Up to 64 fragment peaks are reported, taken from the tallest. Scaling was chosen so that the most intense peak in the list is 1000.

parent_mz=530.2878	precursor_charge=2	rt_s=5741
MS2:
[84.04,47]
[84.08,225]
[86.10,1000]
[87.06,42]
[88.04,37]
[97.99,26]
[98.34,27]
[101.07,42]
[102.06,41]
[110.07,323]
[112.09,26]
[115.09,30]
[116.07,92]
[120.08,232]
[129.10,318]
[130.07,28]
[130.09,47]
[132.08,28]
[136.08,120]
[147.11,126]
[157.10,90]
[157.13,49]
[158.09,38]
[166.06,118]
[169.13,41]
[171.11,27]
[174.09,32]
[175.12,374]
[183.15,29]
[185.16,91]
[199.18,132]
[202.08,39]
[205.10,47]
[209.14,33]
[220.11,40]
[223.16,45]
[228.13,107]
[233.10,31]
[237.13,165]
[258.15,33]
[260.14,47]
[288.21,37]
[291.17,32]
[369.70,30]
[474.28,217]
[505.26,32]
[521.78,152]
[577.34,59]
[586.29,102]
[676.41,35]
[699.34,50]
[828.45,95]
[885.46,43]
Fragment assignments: y1 +R at 175.12, y2 +L at 288.21, y3 +W at 474.28, b2 +NS at 202.08, b5 +LRD at 586.29, b7 +WL at 885.46, y1-NH3 at 158.09, a1 at 87.06, a2 at 174.09, prec-NH3(2+) at 521.78, L/I immonium at 86.10, D immonium at 88.04, R-NH3 immonium at 112.09
Shortlist: {"NSLRDWLR": "90%"}
Molecular formula: C46H74N16O13; Monoisotopic mass: 1058.5621 Da; Precursor error: -1.0 ppm; Explained intensity: 40%; Organism: Caenorhabditis elegans; Neutral mass: 1058.561 Da; Order taken from the database: N1-S2, L3-D5

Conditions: Sample organism: Caenorhabditis elegans. Experimental condition: material: whole animals, neuronal proteins labelled by TurboID; genotype: pan-neuronal pkc-1(A160E) gain of function; pan-neuronal TurboID; time: young adult; extract: streptavidin-enriched proteins, total peptides. Protein digestion was performed with trypsin. Peptides were fragmented with HCD and the spectra were recorded on Q Exactive HF.